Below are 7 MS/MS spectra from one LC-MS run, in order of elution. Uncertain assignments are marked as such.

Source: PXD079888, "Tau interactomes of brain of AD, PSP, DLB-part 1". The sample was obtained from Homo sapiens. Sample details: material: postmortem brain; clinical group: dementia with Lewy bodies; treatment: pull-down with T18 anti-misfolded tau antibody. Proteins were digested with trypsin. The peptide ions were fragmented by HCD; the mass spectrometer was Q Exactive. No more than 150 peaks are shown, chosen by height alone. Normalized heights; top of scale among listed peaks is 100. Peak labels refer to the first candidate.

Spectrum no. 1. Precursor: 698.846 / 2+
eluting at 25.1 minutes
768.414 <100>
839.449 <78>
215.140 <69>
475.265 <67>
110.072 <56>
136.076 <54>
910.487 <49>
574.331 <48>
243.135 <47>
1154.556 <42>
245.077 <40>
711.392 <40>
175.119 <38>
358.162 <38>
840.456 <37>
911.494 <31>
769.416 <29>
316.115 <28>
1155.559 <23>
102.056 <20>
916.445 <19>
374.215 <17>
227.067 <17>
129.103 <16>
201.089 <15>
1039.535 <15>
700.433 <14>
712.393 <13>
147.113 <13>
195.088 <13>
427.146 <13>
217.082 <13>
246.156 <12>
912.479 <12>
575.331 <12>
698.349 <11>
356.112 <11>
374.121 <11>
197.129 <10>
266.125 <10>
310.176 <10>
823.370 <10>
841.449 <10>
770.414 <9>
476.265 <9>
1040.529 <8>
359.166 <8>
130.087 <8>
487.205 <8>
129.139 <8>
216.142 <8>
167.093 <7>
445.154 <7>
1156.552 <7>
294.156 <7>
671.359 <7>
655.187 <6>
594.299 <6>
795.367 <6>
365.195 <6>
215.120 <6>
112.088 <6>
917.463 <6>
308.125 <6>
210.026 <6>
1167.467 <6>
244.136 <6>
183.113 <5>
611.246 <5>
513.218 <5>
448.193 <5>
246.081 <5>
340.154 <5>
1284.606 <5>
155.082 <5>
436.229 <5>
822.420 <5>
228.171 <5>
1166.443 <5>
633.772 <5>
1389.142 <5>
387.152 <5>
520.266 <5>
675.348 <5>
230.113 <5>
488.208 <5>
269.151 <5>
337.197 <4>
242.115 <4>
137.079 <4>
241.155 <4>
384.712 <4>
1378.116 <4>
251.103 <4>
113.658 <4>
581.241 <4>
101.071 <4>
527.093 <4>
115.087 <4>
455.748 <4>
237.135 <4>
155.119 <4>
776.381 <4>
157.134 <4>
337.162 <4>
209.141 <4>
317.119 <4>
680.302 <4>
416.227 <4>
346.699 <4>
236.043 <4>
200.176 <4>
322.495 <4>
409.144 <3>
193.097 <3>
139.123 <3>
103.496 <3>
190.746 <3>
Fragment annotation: 175.119 -> y1 +R, 246.156 -> y2 +A, 374.215 -> y3 +Q, 475.265 -> y4 +T, 574.331 -> y5 +V, 711.392 -> y6 +H, 768.414 -> y7 +G, 384.712 -> y7++, 839.449 -> y8 +A, 910.487 -> y9 +A, 455.748 -> y9++, 1039.535 -> y10 +E, 520.266 -> y10++, 1154.556 -> y11 +D, 243.135 -> b2 +LE, 358.162 -> b3 +D, 487.205 -> b4 +E, 822.420 -> y8-NH3, 340.154 -> b3-H2O, 215.140 -> a2, 167.093 -> int. GH-CO, 195.088 -> int. GH, 201.089 -> int. EA, 209.141 -> int. HV-CO, 217.082 -> int. ED-CO, 227.067 -> int. ED-H2O, 230.113 -> int. TQ, 237.135 -> int. HV, 245.077 -> int. ED, 266.125 -> int. AGH, 294.156 -> int. GHV, 316.115 -> int. DEA, 337.162 -> int. AAGH, 356.112 -> int. EDE-H2O, 365.195 -> int. AGHV, 374.121 -> int. EDE, 387.152 -> int. DEAA, 101.071 -> imm. Q, 102.056 -> imm. E, 110.072 -> imm. H, 112.088 -> imm. R-NH3, 216.142 -> a2 isotope, 244.136 -> b2 isotope, 246.081 -> int. ED isotope, 317.119 -> int. DEA isotope, 359.166 -> b3 isotope, 476.265 -> y4 isotope, 488.208 -> b4 isotope, 575.331 -> y5 isotope, 712.393 -> y6 isotope, 769.416 -> y7 isotope, 770.414 -> y7 2nd isotope, 840.456 -> y8 isotope, 911.494 -> y9 isotope, 1155.559 -> y11 isotope
First choice: LEDEAAGHVTQAR (very high)
Formula: C57H93N19O22
Bonds covered: 11 of 12
Observed mass: 1395.677 Da
Order not shown by the fragments: L1-E2

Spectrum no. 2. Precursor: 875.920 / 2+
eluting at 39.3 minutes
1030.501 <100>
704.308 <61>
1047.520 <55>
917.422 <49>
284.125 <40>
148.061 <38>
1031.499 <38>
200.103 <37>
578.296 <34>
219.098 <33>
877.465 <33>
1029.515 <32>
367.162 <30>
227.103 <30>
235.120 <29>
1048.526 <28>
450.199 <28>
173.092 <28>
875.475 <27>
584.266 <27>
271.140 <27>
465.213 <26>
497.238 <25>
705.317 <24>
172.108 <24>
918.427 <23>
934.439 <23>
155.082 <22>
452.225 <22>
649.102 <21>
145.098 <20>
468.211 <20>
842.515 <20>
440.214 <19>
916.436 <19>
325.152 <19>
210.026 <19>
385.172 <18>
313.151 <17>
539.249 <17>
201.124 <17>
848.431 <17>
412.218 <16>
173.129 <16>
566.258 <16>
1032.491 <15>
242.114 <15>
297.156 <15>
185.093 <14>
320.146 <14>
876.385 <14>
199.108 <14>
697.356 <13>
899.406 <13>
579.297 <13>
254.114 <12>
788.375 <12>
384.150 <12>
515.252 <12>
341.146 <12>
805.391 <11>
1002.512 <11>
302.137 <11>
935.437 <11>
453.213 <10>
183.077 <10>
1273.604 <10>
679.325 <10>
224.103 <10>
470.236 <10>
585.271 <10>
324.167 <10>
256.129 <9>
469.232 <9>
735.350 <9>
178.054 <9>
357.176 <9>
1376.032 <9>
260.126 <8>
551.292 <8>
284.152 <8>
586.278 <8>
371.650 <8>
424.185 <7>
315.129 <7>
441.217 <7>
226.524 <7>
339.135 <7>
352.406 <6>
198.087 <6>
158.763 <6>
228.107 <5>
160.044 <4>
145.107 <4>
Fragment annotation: 148.061 -> y1 +E, 219.098 -> y2 +A, 320.146 -> y3 +T, 704.308 -> y7, 200.103 -> b2 +QA, 271.140 -> b3 +A, 470.236 -> b5 +AQ, 805.391 -> b8 +PHT, 934.439 -> b9 +E, 1047.520 -> b10 +I, 302.137 -> y3-H2O, 183.077 -> b2-NH3, 254.114 -> b3-NH3, 324.167 -> b4-H2O, 325.152 -> b4-NH3, 452.225 -> b5-H2O, 453.213 -> b5-NH3, 788.375 -> b8-NH3, 916.436 -> b9-H2O, 1029.515 -> b10-H2O, 1030.501 -> b10-NH3, 172.108 -> a2, 145.098 -> int. TA-CO, 155.082 -> int. TA-H2O, 173.092 -> int. TA, 199.108 -> int. PE-CO, 227.103 -> int. PE, 235.120 -> int. PH, 242.114 -> int. GTT-H2O, 260.126 -> int. GTT, 284.125 -> int. PEG, 297.156 -> int. AQP, 385.172 -> int. PEGT, 465.213 -> int. PHTE, 469.232 -> int. EIPE, 578.296 -> int. PHTEI, 228.107 -> int. PE isotope, 579.297 -> int. PHTEI isotope, 705.317 -> y7 isotope, 935.437 -> b9 isotope, 1031.499 -> b10-NH3 isotope, 1048.526 -> b10 isotope
First choice: QAAAQPHTEIPEGTTAE (very high)
Formula: C73H115N21O29
Bonds covered: 9 of 16
Protein's organism: Homo sapiens
Observed mass: 1749.825 Da
Order not shown by the fragments: Q1-A2, A4-Q5, P6-T8, P11-T14

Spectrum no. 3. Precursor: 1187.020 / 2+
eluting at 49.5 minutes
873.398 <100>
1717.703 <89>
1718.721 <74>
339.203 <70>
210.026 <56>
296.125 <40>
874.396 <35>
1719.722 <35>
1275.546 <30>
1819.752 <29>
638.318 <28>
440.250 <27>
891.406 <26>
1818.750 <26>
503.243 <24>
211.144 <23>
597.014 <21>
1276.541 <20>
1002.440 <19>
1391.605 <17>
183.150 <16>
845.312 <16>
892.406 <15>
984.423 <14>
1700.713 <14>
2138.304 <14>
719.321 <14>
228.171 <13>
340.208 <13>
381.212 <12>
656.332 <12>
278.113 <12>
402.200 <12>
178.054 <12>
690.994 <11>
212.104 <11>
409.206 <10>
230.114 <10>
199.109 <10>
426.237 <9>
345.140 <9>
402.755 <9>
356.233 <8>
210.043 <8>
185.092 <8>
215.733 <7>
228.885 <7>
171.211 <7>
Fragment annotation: 402.200 -> y4, 503.243 -> y5 +T, 719.321 -> y7 +SE, 873.398 -> y9 +PG, 1002.440 -> y10 +E, 1275.546 -> y13 +GSE, 1717.703 -> y17, 1818.750 -> y18 +T, 656.332 -> b6, 984.423 -> y10-H2O, 296.125 -> b3-H2O, 409.206 -> b4-H2O, 638.318 -> b6-H2O, 183.150 -> int. PL-CO, 185.092 -> int. SP, 199.109 -> int. TP, 211.144 -> int. PL, 212.104 -> int. QT-H2O, 230.114 -> int. QT, 339.203 -> int. PLQ, 426.237 -> int. SPLQ, 440.250 -> int. PLQT, 340.208 -> int. PLQ isotope, 874.396 -> y9 isotope, 1276.541 -> y13 isotope, 1718.721 -> y17 isotope, 1719.722 -> y17 2nd isotope, 1819.752 -> y18 isotope
First choice: ESPLQTPTEDGSEEPGSETSD(-18.01)AK (very low); or ESPLQTPTEDGSEEPGSETS(-18.01)DAK (very low)
The peaks do not settle the modification site.
Observed mass: 2372.025 Da

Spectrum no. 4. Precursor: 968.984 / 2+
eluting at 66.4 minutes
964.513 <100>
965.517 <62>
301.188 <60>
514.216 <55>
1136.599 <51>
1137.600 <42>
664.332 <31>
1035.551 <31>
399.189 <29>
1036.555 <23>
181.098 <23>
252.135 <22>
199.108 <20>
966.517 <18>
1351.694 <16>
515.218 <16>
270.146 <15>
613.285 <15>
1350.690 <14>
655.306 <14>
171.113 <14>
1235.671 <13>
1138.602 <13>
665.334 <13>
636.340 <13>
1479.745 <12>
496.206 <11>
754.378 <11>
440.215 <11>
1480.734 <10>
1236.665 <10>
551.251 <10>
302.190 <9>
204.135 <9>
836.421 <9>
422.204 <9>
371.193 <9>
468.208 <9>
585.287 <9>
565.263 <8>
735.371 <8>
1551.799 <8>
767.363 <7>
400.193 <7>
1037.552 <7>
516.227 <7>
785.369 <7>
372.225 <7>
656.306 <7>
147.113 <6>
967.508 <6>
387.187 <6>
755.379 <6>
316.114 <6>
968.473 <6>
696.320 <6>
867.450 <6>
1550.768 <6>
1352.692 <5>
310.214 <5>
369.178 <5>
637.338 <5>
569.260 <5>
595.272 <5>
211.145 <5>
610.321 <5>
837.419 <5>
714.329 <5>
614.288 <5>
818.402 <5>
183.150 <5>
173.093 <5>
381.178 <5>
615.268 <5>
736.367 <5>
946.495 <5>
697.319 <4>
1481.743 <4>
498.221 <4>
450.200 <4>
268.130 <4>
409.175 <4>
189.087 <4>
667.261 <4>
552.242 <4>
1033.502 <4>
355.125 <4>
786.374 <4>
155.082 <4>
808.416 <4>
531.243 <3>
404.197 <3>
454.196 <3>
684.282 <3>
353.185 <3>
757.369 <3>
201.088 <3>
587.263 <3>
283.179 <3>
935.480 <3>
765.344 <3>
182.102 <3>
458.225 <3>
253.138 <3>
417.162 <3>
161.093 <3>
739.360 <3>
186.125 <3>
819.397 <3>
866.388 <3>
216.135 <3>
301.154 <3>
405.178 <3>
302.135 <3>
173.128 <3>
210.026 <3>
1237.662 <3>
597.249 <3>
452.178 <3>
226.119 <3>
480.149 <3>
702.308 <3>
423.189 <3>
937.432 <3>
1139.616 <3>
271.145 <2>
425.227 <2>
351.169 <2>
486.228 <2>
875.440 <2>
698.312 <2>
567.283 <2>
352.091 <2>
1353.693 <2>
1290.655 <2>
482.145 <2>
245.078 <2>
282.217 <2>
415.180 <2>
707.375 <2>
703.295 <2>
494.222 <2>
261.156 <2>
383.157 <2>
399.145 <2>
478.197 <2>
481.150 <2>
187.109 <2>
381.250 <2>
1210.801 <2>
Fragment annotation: 147.113 -> y1 +K, 204.135 -> y2 +G, 301.188 -> y3 +P, 372.225 -> y4 +A, 655.306 -> y7 +D(-18.01)EG, 754.378 -> y8 +V, 867.450 -> y9 +L, 964.513 -> y10 +P, 1035.551 -> y11 +A, 1136.599 -> y12 +T, 1235.671 -> y13 +V, 1350.690 -> y14 +D, 1479.745 -> y15 +E, 1550.768 -> y16 +A, 189.087 -> b2 +ST, 387.187 -> b4 +PT, 458.225 -> b5 +A, 587.263 -> b6 +E, 702.308 -> b7 +D, 186.125 -> y2-H2O, 187.109 -> y2-NH3, 283.179 -> y3-H2O, 946.495 -> y10-H2O, 268.130 -> b3-H2O, 369.178 -> b4-H2O, 440.215 -> b5-H2O, 569.260 -> b6-H2O, 684.282 -> b7-H2O, 161.093 -> a2, 155.082 -> int. PG, 171.113 -> int. TP-CO, 173.093 -> int. TA, 181.098 -> int. TP-H2O, 183.150 -> int. PL-CO, 199.108 -> int. TP, 201.088 -> int. AE, 211.145 -> int. PL, 226.119 -> int. GAP, 245.078 -> int. ED, 252.135 -> int. PTA-H2O, 270.146 -> int. PTA, 302.135 -> int. TAE, 310.214 -> int. PLV, 316.114 -> int. AED, 355.125 -> int. D(-18.01)EGA, 371.193 -> int. TPTA, 381.250 -> int. APLV, 383.157 -> int. VD(-18.01)EG, 399.189 -> int. PTAE, 415.180 -> int. AEDV, 417.162 -> int. TAED, 514.216 -> int. PTAED, 613.285 -> int. PTAEDV, 182.102 -> int. TP-H2O isotope, 253.138 -> int. PTA-H2O isotope, 302.190 -> y3 isotope, 400.193 -> int. PTAE isotope, 515.218 -> int. PTAED isotope, 614.288 -> int. PTAEDV isotope, 656.306 -> y7 isotope, 755.379 -> y8 isotope, 965.517 -> y10 isotope, 966.517 -> y10 2nd isotope, 1036.555 -> y11 isotope, 1037.552 -> y11 2nd isotope, 1137.600 -> y12 isotope, 1138.602 -> y12 2nd isotope, 1236.665 -> y13 isotope, 1237.662 -> y13 2nd isotope, 1351.694 -> y14 isotope, 1352.692 -> y14 2nd isotope, 1353.693 -> y14 3rd isotope
First choice: STPTAEDVTAPLVD(-18.01)EGAPGK (moderate); or STPTAEDVTAPLVDE(-18.01)GAPGK (very low)
The peaks do not settle the modification site.
Protein's organism: Homo sapiens
Observed mass: 1935.953 Da

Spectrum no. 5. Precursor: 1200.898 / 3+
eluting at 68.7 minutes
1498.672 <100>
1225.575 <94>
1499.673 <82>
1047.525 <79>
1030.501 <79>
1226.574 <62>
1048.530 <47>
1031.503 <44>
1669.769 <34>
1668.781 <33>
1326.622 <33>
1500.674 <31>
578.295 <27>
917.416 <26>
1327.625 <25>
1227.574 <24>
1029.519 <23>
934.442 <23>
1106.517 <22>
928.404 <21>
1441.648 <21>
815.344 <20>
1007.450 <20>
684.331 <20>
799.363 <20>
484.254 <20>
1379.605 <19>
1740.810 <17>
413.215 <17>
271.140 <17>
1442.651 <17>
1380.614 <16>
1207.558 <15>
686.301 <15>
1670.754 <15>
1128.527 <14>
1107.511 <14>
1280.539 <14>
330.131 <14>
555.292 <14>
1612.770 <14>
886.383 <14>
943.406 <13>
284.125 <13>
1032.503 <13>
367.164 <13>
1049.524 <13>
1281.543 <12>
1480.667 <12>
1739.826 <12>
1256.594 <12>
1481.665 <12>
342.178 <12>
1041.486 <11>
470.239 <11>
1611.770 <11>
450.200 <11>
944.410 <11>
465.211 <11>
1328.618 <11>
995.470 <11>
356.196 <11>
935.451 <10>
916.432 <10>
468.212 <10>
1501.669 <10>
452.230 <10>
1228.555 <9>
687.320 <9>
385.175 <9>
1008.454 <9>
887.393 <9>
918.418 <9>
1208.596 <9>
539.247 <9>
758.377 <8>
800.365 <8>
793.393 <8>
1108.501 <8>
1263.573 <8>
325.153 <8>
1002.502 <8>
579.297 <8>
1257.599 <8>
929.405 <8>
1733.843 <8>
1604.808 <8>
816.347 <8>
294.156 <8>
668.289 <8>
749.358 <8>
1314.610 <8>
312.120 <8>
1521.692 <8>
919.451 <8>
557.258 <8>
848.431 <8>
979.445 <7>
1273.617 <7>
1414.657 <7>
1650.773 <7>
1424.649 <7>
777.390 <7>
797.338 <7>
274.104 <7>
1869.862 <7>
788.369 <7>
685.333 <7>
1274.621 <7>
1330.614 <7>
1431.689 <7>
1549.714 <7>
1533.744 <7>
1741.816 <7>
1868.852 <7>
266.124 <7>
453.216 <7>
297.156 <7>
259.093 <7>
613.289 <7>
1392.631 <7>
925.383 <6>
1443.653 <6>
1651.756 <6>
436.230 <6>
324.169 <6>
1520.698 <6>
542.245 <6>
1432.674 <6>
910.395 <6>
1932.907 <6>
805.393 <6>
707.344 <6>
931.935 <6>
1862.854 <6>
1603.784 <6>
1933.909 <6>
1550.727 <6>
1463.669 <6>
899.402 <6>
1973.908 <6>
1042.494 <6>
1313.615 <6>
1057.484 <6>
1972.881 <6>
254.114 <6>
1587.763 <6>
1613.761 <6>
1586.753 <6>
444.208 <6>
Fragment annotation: 356.196 -> y3 +HVT, 413.215 -> y4 +G, 484.254 -> y5 +A, 555.292 -> y6 +A, 684.331 -> y7 +E, 799.363 -> y8 +D, 928.404 -> y9 +E, 1041.486 -> y10 +L, 1128.527 -> y11 +S, 1225.575 -> y12 +P, 613.289 -> y12++, 1326.622 -> y13 +T, 1441.648 -> y14 +D, 1498.672 -> y15 +G, 1611.770 -> y16 +I, 1668.781 -> y17 +G, 1739.826 -> y18 +A, 1868.852 -> y19 +E, 271.140 -> b3 +QAA, 342.178 -> b4 +A, 470.239 -> b5 +Q, 805.393 -> b8 +PHT, 934.442 -> b9 +E, 1047.525 -> b10 +I, 1273.617 -> b12 +PE, 1431.689 -> b14 +GT, 1603.784 -> b16 +TA, 1932.907 -> b19 +EEA, 995.470 -> b20++ +G, 910.395 -> y9-H2O, 1207.558 -> y12-H2O, 1480.667 -> y15-H2O, 1650.773 -> y17-H2O, 254.114 -> b3-NH3, 324.169 -> b4-H2O, 325.153 -> b4-NH3, 452.230 -> b5-H2O, 453.216 -> b5-NH3, 687.320 -> b7-NH3, 788.369 -> b8-NH3, 916.432 -> b9-H2O, 917.416 -> b9-NH3, 1029.519 -> b10-H2O, 1030.501 -> b10-NH3, 1256.594 -> b12-NH3, 1313.615 -> b13-NH3, 1414.657 -> b14-NH3, 707.344 -> b14-H2O++, 1586.753 -> b16-NH3, 793.393 -> b16-H2O++, 1972.881 -> b20-NH3, 1228.555 -> b25-NH3++, 259.093 -> int. EE, 266.124 -> int. AGH, 274.104 -> int. GDT, 284.125 -> int. PEG, 294.156 -> int. GHV, 297.156 -> int. AQP, 312.120 -> int. AEE-H2O, 330.131 -> int. AEE, 385.175 -> int. PEGT, 465.211 -> int. PHTE, 542.245 -> int. PSLED, 557.258 -> int. PEGTTA, 578.295 -> int. PHTEI, 579.297 -> int. PHTEI isotope, 685.333 -> y7 isotope, 800.365 -> y8 isotope, 918.418 -> b9-NH3 isotope, 929.405 -> y9 isotope, 935.451 -> b9 isotope, 1031.503 -> b10-NH3 isotope, 1032.503 -> b10-NH3 2nd isotope, 1042.494 -> y10 isotope, 1048.530 -> b10 isotope, 1049.524 -> b10 2nd isotope, 1226.574 -> y12 isotope, 1227.574 -> y12 2nd isotope, 1257.599 -> b12-NH3 isotope, 1274.621 -> b12 isotope, 1314.610 -> b13-NH3 isotope, 1327.625 -> y13 isotope, 1328.618 -> y13 2nd isotope, 1442.651 -> y14 isotope, 1443.653 -> y14 2nd isotope, 1481.665 -> y15-H2O isotope, 1499.673 -> y15 isotope, 1500.674 -> y15 2nd isotope, 1501.669 -> y15 3rd isotope, 1587.763 -> b16-NH3 isotope, 1612.770 -> y16 isotope, 1613.761 -> y16 2nd isotope, 1869.862 -> y19 isotope, 1933.909 -> b19 isotope
First choice: QAAAQPHTEIPEGTTAEEAGIGDTPSLEDEAAGHVT (very high)
Formula: C150H234N42O61
Bonds covered: 26 of 35
Protein's organism: Homo sapiens
Observed mass: 3599.672 Da
Order not shown by the fragments: Q1-A3, P6-T8, P11-E12, G13-T14, T15-A16, H34-T36

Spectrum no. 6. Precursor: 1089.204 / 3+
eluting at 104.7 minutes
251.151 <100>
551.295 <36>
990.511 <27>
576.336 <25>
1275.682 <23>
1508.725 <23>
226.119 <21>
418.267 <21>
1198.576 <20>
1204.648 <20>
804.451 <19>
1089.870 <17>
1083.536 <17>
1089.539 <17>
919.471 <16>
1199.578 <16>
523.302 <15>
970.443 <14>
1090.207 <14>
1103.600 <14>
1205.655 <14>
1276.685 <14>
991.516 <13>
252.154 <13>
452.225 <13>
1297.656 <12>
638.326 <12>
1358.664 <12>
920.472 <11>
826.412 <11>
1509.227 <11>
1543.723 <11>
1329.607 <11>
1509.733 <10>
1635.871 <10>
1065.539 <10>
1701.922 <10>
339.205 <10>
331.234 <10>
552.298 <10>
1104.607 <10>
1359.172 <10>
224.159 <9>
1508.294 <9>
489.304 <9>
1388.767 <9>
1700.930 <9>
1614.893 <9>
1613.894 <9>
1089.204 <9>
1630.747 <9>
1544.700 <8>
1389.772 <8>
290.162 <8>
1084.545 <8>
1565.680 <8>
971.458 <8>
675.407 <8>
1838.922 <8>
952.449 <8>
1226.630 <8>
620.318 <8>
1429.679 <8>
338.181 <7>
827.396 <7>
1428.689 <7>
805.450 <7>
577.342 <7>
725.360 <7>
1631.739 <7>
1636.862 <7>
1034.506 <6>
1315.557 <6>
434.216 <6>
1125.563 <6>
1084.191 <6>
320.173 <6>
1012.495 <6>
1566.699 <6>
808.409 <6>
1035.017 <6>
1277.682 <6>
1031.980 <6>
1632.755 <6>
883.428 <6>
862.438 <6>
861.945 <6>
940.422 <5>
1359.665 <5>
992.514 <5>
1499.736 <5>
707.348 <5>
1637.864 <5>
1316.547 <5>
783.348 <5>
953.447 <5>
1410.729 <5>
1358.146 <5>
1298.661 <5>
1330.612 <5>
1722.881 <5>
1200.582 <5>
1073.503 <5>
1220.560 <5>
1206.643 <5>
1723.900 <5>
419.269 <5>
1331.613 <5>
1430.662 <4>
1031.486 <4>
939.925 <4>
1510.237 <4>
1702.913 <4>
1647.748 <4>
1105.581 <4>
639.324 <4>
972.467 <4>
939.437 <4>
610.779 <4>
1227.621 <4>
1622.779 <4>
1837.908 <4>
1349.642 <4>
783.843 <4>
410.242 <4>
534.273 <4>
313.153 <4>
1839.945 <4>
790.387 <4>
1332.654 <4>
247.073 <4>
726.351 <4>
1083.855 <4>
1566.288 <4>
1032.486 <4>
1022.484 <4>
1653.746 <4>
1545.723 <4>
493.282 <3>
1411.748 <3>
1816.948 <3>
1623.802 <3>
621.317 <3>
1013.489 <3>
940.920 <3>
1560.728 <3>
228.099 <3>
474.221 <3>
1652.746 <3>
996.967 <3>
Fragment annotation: 331.234 -> y3 +LAK, 418.267 -> y4 +S, 489.304 -> y5 +A, 576.336 -> y6 +S, 675.407 -> y7 +V, 804.451 -> y8 +E, 919.471 -> y9 +D, 990.511 -> y10 +A, 1103.600 -> y11 +L, 1204.648 -> y12 +T, 1275.682 -> y13 +A, 1388.767 -> y14 +L, 1613.894 -> y16 +PQ, 1700.930 -> y17 +S, 1837.908 -> y18 +D(+21.98), 1034.506 -> y20++ +MV, 1358.146 -> y27++, 251.151 -> b2 +HL, 338.181 -> b3 +S, 452.225 -> b4 +N, 551.295 -> b5 +V, 638.326 -> b6 +S, 725.360 -> b7 +S, 826.412 -> b8 +T, 883.428 -> b9 +G, 970.443 -> b10 +S, 1083.536 -> b11 +I, 1198.576 -> b12 +D, 1329.607 -> b13 +M, 1428.689 -> b14 +V, 1565.680 -> b15 +D(+21.98), 783.348 -> b15++, 1652.746 -> b16 +S, 939.437 -> b18++ +PQ, 1031.486 -> b20++ +LA, 1349.642 -> y27-NH3++, 1499.736 -> y30-NH3++, 320.173 -> b3-H2O, 434.216 -> b4-H2O, 534.273 -> b5-NH3, 620.318 -> b6-H2O, 707.348 -> b7-H2O, 808.409 -> b8-H2O, 952.449 -> b10-H2O, 1065.539 -> b11-H2O, 1022.484 -> b20-H2O++, 1073.503 -> b21-NH3++, 523.302 -> a5, 1089.204 -> prec+++, 226.119 -> int. PQ, 247.073 -> int. DM, 313.153 -> int. SPQ, 339.205 -> int. PQL, 410.242 -> int. PQLA, 252.154 -> b2 isotope, 419.269 -> y4 isotope, 552.298 -> b5 isotope, 577.342 -> y6 isotope, 621.317 -> b6-H2O isotope, 639.324 -> b6 isotope, 783.843 -> b15++ isotope, 805.450 -> y8 isotope, 920.472 -> y9 isotope, 953.447 -> b10-H2O isotope, 991.516 -> y10 isotope, 992.514 -> y10 2nd isotope, 1031.980 -> b20++ isotope, 1032.486 -> b20++ 2nd isotope, 1035.017 -> y20++ isotope, 1084.545 -> b11 isotope, 1089.539 -> prec+++ isotope, 1089.870 -> prec+++ 2nd isotope, 1090.207 -> prec+++ 3rd isotope, 1104.607 -> y11 isotope, 1199.578 -> b12 isotope, 1200.582 -> b12 2nd isotope, 1205.655 -> y12 isotope, 1276.685 -> y13 isotope, 1277.682 -> y13 2nd isotope, 1330.612 -> b13 isotope, 1331.613 -> b13 2nd isotope, 1389.772 -> y14 isotope, 1614.893 -> y16 isotope, 1653.746 -> b16 isotope, 1701.922 -> y17 isotope, 1702.913 -> y17 2nd isotope, 1838.922 -> y18 isotope
First choice: HLSNVSSTGSIDMVDSPQLATLADEVSASLAK and a sodium ion in place of a proton (+21.982 Da), position not fixed by the fragments (high)
Protein's organism: Homo sapiens
Observed mass: 3264.590 Da

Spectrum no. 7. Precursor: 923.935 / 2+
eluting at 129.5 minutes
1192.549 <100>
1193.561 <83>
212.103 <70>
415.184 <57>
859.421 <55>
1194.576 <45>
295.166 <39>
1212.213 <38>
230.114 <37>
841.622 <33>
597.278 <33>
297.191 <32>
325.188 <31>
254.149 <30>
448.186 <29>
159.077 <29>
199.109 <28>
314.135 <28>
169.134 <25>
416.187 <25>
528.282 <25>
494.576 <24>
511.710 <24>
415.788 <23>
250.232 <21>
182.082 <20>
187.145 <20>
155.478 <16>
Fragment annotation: 182.082 -> y1 +Y, 295.166 -> y2 +I, 199.109 -> b2 +TP, 314.135 -> b3 +D, 415.184 -> b4 +T, 859.421 -> b8, 1192.549 -> b11 +FEG, 212.103 -> int. AGT-H2O, 230.114 -> int. AGT, 416.187 -> b4 isotope, 1193.561 -> b11 isotope
First choice: TPDTPFSLFEGMAGTIY (high)
Formula: C85H123N17O27S
Bonds covered: 7 of 16
Protein's organism: Homo sapiens
Observed mass: 1845.855 Da
Order not shown by the fragments: T1-P2, P5-L8, F9-G11, M12-T15